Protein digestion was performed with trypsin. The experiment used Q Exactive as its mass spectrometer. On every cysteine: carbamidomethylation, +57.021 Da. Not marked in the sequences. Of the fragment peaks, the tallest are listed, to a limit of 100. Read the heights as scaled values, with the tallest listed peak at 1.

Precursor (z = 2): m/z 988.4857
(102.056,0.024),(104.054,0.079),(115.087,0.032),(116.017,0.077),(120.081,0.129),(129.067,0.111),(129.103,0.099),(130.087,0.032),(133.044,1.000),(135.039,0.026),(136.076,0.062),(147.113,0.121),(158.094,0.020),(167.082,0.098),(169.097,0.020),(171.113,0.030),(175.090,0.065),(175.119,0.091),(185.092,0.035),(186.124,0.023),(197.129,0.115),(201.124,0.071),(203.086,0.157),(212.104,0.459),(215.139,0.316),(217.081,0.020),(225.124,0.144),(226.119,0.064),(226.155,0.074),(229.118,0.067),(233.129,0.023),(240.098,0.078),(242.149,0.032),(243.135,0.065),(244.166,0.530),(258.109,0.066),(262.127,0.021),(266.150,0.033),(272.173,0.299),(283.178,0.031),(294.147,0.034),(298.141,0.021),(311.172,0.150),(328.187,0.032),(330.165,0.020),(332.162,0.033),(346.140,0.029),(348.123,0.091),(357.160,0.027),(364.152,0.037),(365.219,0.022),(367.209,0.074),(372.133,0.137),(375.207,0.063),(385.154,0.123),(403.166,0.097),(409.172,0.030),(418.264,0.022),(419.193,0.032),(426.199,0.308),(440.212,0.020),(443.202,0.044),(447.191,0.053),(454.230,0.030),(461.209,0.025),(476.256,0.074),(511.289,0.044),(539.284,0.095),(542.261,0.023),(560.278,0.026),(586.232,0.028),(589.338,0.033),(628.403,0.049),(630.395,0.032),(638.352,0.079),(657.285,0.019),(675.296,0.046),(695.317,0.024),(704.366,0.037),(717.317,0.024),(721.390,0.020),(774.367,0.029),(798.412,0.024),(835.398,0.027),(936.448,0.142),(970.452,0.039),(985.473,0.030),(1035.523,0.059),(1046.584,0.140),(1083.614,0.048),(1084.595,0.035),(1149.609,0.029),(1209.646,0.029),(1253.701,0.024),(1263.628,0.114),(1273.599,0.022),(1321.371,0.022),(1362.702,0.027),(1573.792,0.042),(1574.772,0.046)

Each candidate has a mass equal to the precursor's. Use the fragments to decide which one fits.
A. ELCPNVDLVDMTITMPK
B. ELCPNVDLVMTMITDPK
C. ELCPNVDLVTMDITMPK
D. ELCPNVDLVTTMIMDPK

(C)
Matched b and y ion counts: 12 for A, 10 for B, 14 for C and 10 for D.

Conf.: 0.99
Marked peaks: 147.11: y1, 244.17: y2, 375.21: y3, 476.26: y4, 589.34: y5, 704.37: y6, 835.40: y7, 936.45: y8, 1035.52: y9, 1263.63: y11, 1362.70: y12, 1573.79: y14, 243.14: b2, 403.17: b3, 129.10: y1-H2O, 130.09: y1-NH3, 226.16: y2-H2O, 225.12: b2-H2O, 385.15: b3-H2O, 695.32: b6-H2O, 102.06: a1, 215.14: a2, 311.17: int PNV, 328.19: int VDL, 330.17: int DIT, 332.16: int VTM, 348.12: int TMD, 372.13: int CPN, 426.20: int PNVD, 447.19: int VTMD, 461.21: int TMDI, 539.28: int PNVDL, 638.35: int PNVDLV, 104.05: immonium M, 133.04: immonium C(cam)